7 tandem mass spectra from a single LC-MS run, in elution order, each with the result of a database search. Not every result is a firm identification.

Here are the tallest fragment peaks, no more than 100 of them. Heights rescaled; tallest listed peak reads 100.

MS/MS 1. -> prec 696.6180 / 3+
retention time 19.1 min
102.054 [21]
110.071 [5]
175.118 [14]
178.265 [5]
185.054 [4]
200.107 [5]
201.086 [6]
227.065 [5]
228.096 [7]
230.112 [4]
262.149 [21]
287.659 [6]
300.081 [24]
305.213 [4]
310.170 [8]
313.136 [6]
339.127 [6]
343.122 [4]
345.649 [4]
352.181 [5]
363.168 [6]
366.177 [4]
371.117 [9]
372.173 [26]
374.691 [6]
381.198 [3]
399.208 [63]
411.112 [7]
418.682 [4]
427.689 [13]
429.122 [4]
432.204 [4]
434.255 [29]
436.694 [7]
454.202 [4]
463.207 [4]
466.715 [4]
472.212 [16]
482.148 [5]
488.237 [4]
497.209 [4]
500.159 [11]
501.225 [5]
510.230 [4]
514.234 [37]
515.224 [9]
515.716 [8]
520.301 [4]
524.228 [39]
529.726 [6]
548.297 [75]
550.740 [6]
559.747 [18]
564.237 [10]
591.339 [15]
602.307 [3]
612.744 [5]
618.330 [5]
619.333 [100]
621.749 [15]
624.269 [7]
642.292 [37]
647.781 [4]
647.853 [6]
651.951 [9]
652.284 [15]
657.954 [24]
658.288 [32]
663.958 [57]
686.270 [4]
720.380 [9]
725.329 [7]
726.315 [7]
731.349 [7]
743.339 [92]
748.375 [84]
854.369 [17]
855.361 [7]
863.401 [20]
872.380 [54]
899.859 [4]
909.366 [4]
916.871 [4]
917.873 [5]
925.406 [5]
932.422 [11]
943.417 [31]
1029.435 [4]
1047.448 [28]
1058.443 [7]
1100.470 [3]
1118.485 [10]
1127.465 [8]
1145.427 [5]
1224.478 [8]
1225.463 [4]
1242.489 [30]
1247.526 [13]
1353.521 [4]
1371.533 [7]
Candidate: [+304.2071]-ENAEDS[+79.9663]DAETQDHSR [99%]
Formula: C72[13C]7H124N23[15N]2O39P
Explained intensity: 74%
Bonds covered: 14 of 14
Marked peaks: 102.054: imm. E, 110.071: imm. H, 175.118: y1, 200.107: y3 2+, 201.086: internal-AE, 230.112: internal-TQ, 262.149: y2, 305.213: intact tag, 313.136: y5-NH3 2+, 363.168: y6-H2O 2+, 372.173: y6 2+, 381.198: y3-H2O, 399.208: y3, 427.689: y7-H2O 2+, 434.255: b1, 436.694: y7 2+, 463.207: y8-H2O 2+, 472.212: y8 2+, 497.209: y4-NH3, 514.234: y4, 520.301: a2, 529.726: y9 2+, 548.297: b2, 564.237: y10-H3PO4 2+, 591.339: a3, 602.307: b3-NH3, 619.333: b3, 621.749: y11-H3PO4 2+, 642.292: y5, 663.958: parent-H3PO4 3+, 686.270: y12-H3PO4 2+, 720.380: a4, 725.329: y6-H2O, 726.315: y6-NH3, 731.349: b4-NH3, 743.339: y6, 748.375: b4, 854.369: y7-H2O, 855.361: y7-NH3, 863.401: b5, 872.380: y7, 925.406: y8-H2O, 932.422: b6-H3PO4, 943.417: y8, 1047.448: b7-H3PO4, 1058.443: y9, 1118.485: b8-H3PO4, 1127.465: y10-H3PO4, 1145.427: b7, 1242.489: y11-H3PO4, 1247.526: b9-H3PO4, 1371.533: y12-H3PO4

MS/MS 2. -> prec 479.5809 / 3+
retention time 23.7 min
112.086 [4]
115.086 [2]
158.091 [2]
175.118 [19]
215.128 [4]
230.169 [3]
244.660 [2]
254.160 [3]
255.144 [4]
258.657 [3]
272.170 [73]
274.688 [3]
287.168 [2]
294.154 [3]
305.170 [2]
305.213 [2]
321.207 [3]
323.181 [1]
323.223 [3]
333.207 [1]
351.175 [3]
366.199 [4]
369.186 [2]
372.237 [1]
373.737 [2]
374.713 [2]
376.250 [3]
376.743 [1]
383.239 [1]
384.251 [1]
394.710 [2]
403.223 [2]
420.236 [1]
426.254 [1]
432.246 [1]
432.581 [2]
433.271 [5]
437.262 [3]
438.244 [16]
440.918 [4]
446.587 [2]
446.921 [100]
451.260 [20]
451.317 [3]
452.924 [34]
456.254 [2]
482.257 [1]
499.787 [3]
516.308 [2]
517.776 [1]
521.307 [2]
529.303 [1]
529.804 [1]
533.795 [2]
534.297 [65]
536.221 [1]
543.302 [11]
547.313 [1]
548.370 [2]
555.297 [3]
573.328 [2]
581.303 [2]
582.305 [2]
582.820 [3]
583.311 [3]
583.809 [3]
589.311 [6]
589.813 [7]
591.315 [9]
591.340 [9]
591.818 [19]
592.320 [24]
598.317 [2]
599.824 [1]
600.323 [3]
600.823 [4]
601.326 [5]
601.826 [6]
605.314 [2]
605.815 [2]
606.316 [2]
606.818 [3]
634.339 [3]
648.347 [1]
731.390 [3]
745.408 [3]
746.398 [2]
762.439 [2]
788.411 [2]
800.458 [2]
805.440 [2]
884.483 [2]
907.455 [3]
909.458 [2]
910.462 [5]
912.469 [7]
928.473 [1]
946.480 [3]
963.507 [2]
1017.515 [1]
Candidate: [+304.2071]-AGTGPGRPS[+79.9663]PR [99%]
Formula: C51[13C]7H99N18[15N]2O20P
Explained intensity: 56%
Bonds covered: 8 of 10
Marked peaks: 112.086: imm. R-NH3, 158.091: y1-NH3, 175.118: y1, 254.160: y2-H2O, 255.144: y2-NH3, 272.170: y2, 305.213: intact tag, 374.713: y7-H3PO4 2+, 376.250: b1, 403.223: y8-H3PO4 2+, 433.271: b2, 438.244: y4-H3PO4, 446.921: parent-H3PO4 3+, 451.260: b7 2+, 482.257: y10-H3PO4 2+, 499.787: b8 2+, 516.308: b3-H2O, 534.297: b9-H3PO4 2+, 536.221: y4, 573.328: b4-H2O, 582.820: b10-H3PO4 2+, 591.340: b4, 745.408: b6, 805.440: y8-H3PO4, 884.483: b7-NH3, 963.507: y10-H3PO4

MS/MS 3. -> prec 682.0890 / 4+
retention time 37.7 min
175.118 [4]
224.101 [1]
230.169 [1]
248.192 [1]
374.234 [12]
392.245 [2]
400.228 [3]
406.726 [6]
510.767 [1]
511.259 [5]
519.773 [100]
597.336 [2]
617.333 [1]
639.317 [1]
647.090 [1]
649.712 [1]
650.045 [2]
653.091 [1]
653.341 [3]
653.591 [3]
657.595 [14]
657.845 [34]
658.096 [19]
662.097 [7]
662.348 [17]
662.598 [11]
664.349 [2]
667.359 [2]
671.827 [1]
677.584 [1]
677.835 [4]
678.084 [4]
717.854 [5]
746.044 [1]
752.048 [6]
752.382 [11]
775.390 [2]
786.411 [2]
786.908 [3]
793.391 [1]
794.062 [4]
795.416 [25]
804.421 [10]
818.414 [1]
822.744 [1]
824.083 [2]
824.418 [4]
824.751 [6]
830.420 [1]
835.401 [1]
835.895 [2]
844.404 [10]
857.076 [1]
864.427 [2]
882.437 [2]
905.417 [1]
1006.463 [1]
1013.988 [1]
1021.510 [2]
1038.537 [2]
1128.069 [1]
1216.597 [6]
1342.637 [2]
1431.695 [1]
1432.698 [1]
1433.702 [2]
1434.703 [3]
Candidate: [+304.2071]-S[+79.9663]PITTNHRPSPDPEQQRPQR [50%]; [+304.2071]-SPIT[+79.9663]TNHRPSPDPEQQRPQR [15%]; [+304.2071]-SPITT[+79.9663]NHRPSPDPEQQRPQR [15%]; another sequence or form [20%]
Same sequence; the site is what is uncertain.
Marked peaks under the best match: 175.118: y1, 400.228: y3, 406.726: y6 2+, 510.767: y8-H2O 2+, 511.259: y8-NH3 2+, 519.773: y8 2+, 597.336: b8-H3PO4 2+, 639.317: internal-PEQQR, 657.595: parent-H3PO4 4+, 657.845: parent-H3PO4 4+ M+1, 658.096: parent-H3PO4 4+ M+2, 667.359: y5-NH3, 677.584: parent-H2O 4+, 677.835: parent-NH3 4+, 678.084: parent-NH3 4+ M+1, 717.854: y12 2+, 752.048: y19 3+, 752.382: y19 3+ M+1, 795.416: y6-NH3, 835.401: b12-H2O 2+, 835.895: b12-NH3 2+, 844.404: b12 2+, 864.427: y14 2+, 1013.988: y17-NH3 2+, 1021.510: y8-NH3, 1038.537: y8, 1434.703: y12

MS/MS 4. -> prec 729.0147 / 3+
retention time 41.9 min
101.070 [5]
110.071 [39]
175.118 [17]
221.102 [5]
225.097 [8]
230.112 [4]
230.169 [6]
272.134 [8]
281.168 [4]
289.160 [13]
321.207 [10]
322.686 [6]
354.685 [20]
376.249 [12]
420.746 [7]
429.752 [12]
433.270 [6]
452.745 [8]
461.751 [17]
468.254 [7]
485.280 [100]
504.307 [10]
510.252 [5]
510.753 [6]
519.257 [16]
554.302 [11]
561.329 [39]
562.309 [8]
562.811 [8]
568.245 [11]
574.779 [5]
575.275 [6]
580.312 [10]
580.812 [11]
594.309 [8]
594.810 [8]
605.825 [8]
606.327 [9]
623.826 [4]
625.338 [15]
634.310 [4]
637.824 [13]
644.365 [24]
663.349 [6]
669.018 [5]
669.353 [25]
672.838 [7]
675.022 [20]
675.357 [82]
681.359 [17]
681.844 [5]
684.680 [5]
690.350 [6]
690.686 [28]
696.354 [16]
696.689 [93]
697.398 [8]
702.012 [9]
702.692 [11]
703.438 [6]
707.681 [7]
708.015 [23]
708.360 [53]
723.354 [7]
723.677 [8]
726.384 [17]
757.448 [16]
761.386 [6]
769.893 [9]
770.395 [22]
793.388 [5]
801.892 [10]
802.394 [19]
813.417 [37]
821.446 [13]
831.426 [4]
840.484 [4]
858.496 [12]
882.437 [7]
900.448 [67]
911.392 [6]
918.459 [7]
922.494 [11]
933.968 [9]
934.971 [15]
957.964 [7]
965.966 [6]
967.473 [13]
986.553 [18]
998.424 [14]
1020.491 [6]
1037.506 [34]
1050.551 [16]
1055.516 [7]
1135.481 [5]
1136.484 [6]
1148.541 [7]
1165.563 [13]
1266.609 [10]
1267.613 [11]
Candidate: [+304.2071]-AGAGM[+15.9949]ITQHSSTAS[+79.9663]PVNR [99%]
Formula: C80[13C]7H147N26[15N]2O33PS
Explained intensity: 54%
Bonds covered: 13 of 17
Marked peaks: 101.070: imm. Q, 110.071: imm. H, 175.118: y1, 225.097: internal-HS, 230.112: internal-TQ, 272.134: y2-NH3, 289.160: y2, 376.249: b1, 433.270: b2, 468.254: y4-NH3, 485.280: y4, 504.307: b3, 519.257: y10-H3PO4 2+, 554.302: y5-H3PO4, 561.329: b4, 568.245: y10 2+, 594.309: b9 2+, 594.810: b9 2+ M+1, 625.338: y6-H3PO4, 637.824: b10 2+, 644.365: b5-CH4SO, 690.350: b5-H2O, 696.354: parent-H3PO4 3+, 707.681: parent-CH4SO 3+, 708.360: b5, 723.354: b12-NH3 2+, 726.384: y7-H3PO4, 757.448: b6-CH4SO, 801.892: b14-H3PO4 2+, 802.394: b14-H3PO4 2+ M+1, 813.417: y8-H3PO4, 821.446: b6, 858.496: b7-CH4SO, 900.448: y9-H3PO4, 911.392: y8, 922.494: b7, 986.553: b8-CH4SO, 998.424: y9, 1037.506: y10-H3PO4, 1050.551: b8, 1135.481: y10, 1136.484: y10 M+1, 1165.563: y11-H3PO4, 1266.609: y12-H3PO4, 1267.613: y12-H3PO4 M+1

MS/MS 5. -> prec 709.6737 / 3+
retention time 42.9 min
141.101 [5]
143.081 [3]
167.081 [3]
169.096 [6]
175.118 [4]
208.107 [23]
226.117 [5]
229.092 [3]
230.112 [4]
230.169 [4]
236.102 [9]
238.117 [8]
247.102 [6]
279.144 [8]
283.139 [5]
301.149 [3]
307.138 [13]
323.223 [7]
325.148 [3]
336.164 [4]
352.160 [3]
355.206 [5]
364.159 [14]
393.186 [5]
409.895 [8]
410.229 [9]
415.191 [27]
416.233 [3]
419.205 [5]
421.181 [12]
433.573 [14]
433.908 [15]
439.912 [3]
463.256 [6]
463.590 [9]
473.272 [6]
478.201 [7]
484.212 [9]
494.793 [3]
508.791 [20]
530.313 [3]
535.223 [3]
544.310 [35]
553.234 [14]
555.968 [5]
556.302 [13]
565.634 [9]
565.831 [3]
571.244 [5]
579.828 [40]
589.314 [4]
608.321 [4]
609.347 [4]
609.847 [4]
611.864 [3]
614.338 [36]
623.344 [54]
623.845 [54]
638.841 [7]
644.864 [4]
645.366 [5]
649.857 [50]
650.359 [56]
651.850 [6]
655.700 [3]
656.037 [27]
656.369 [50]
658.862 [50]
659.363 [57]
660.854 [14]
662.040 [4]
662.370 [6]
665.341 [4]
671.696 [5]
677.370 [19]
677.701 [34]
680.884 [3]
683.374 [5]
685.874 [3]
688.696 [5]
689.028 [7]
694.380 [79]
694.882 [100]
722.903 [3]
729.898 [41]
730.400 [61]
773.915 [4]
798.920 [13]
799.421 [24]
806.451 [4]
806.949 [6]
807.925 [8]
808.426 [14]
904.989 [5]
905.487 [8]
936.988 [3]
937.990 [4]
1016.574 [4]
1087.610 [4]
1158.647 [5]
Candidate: [+304.2071]-RPAASSAAAASAAASS[+79.9663]PAGGGG [90%]; [+304.2071]-RPAASSAAAASAAAS[+79.9663]SPAGGGG [10%]
Same sequence; the site is what is uncertain.
Formula: C77[13C]7H141N26[15N]2O34P
Explained intensity: 59%
Bonds covered: 10 of 21
Marked peaks under the best match: 226.117: internal-PAG, 229.092: y4-H2O, 230.112: internal-AAS, 247.102: y4, 283.139: internal-PAGG, 301.149: internal-SAAA, 415.191: y6, 473.272: b7 2+, 484.212: y7-H3PO4, 508.791: b8 2+, 544.310: b9 2+, 571.244: y8-H3PO4, 579.828: b10 2+, 614.338: b11-H2O 2+, 623.344: b11 2+, 623.845: b11 2+ M+1, 649.857: b12-H2O 2+, 650.359: b12-H2O 2+ M+1, 658.862: b12 2+, 659.363: b12 2+ M+1, 694.380: b13 2+, 694.882: b13 2+ M+1, 729.898: b14 2+, 730.400: b14 2+ M+1, 807.925: b16-H3PO4 2+, 808.426: b16-H3PO4 2+ M+1, 1016.574: b8, 1087.610: b9, 1158.647: b10

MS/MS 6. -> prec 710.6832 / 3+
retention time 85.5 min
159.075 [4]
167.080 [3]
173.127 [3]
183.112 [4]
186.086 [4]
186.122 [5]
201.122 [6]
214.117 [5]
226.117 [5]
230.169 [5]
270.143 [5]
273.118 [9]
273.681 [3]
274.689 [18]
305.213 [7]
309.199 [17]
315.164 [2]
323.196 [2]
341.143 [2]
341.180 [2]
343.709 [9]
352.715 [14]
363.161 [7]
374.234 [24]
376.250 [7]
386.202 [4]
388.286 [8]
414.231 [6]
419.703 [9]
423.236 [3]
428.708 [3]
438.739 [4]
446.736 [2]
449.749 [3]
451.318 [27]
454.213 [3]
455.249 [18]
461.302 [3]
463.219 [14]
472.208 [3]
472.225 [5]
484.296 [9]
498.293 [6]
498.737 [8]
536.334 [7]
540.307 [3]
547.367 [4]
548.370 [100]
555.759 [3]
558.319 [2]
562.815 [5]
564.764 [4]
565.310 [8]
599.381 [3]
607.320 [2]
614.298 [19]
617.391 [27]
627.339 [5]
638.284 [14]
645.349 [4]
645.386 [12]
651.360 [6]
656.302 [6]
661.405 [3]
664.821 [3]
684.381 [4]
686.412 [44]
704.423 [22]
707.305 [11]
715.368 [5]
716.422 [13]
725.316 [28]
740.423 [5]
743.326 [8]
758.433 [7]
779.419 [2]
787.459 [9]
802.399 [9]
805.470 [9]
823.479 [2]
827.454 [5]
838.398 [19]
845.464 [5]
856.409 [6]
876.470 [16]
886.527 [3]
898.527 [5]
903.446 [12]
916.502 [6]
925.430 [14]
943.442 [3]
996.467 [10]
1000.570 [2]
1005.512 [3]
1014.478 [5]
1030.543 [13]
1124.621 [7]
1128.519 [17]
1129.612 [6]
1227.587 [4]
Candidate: [+304.2071]-S[+79.9663]PSSLSANVTSS[+79.9663]PK[+304.2071] [99%]
Formula: C72[13C]14H148N18[15N]4O35P2
Explained intensity: 55%
Bonds covered: 11 of 13
Marked peaks: 159.075: internal-SA, 173.127: internal-SL-CO, 183.112: internal-SL-H2O, 186.086: internal-AN, 186.122: internal-NV-CO, 201.122: internal-SL, 214.117: internal-NV, 273.118: internal-SAN, 274.689: y2 2+, 305.213: intact tag, 309.199: y3-H3PO4 2+, 315.164: internal-NVT, 352.715: y4-H3PO4 2+, 386.202: internal-LSAN, 451.318: y1, 472.208: b1, 548.370: y2, 558.319: b3-H3PO4, 617.391: y3-H3PO4, 638.284: b3-H2O, 645.349: b4-H3PO4, 704.423: y4-H3PO4, 715.368: y3, 725.316: b4-H2O, 743.326: b4, 758.433: b5-H3PO4, 802.399: y4, 805.470: y5-H3PO4, 838.398: b5-H2O, 845.464: b6-H3PO4, 856.409: b5, 903.446: y5, 916.502: b7-H3PO4, 925.430: b6-H2O, 943.442: b6, 996.467: b7-H2O, 1014.478: b7, 1030.543: b8-H3PO4, 1128.519: b8, 1129.612: b9-H3PO4, 1227.587: b9

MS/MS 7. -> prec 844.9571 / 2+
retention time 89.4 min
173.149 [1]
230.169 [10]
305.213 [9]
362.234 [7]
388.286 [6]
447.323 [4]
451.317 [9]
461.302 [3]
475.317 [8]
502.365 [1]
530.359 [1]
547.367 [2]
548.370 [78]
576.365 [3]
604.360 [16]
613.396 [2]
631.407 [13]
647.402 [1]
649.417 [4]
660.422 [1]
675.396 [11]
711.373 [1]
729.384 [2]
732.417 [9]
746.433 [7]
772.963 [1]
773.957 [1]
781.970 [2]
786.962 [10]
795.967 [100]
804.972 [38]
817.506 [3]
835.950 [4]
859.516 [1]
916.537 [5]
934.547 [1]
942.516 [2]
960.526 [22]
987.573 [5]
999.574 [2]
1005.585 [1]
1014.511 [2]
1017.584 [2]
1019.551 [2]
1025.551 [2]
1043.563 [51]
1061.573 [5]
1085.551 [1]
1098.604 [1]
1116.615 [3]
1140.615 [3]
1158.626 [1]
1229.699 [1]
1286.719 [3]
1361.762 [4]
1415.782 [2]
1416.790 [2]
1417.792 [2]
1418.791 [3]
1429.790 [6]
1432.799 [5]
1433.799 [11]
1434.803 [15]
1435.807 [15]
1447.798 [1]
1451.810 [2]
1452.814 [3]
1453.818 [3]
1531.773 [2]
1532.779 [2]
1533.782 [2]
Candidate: [+304.2071]-GLEAGLDT[+79.9663]PK[+304.2071] [99%]
Formula: C59[13C]14H124N13[15N]4O25P
Explained intensity: 67%
Bonds covered: 8 of 9
Marked peaks: 305.213: intact tag, 362.234: b1, 447.323: a2, 451.317: y1, 475.317: b2, 530.359: y2-H2O, 548.370: y2, 576.365: a3, 604.360: b3, 631.407: y3-H3PO4, 647.402: a4, 675.396: b4, 711.373: y3-H2O, 729.384: y3, 732.417: b5, 746.433: y4-H3PO4, 795.967: parent-H3PO4 2+, 835.950: parent-H2O 2+, 859.516: y5-H3PO4, 916.537: y6-H3PO4, 942.516: b7-H2O, 960.526: b7, 987.573: y7-H3PO4, 1014.511: y6, 1043.563: b8-H3PO4, 1085.551: y7, 1116.615: y8-H3PO4, 1140.615: b9-H3PO4, 1229.699: y9-H3PO4

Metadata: The digesting enzyme was trypsin. The experiment used HCD for fragmentation.